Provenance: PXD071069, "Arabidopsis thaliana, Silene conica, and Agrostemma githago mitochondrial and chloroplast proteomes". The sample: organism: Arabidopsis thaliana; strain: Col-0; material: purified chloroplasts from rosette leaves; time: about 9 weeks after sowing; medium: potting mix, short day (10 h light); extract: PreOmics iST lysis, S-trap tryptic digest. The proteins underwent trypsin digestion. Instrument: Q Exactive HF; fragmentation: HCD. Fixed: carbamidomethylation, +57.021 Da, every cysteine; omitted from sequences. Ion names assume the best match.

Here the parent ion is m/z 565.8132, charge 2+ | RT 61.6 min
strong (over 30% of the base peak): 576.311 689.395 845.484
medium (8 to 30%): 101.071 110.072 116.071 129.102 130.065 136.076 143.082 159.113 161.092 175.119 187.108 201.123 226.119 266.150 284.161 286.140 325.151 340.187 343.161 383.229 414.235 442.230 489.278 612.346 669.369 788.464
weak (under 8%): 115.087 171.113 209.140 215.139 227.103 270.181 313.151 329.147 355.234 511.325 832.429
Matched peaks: 175.119 (y1) | 489.278 (y5) | 576.311 (y6) | 689.395 (y7) | 788.464 (y8) | 845.484 (y9) | 286.140 (b3) | 343.161 (b4) | 442.230 (b5) | 325.151 (b4-H2O) | 414.235 (a5) | 115.087 (int. AA-CO) | 143.082 (int. AA) | 171.113 (int. LG) | 201.123 (int. LS) | 270.181 (int. LGV)
Call: GDLGVLSTAAAR
Reliability: 99%
Modified residues: none
Elemental formula: C47H83N15O17
Calculated monoisotopic mass: 1129.6091 Da
Error: +2.4 ppm
Order not fixed by the main ion series: G1-L3, T8-A11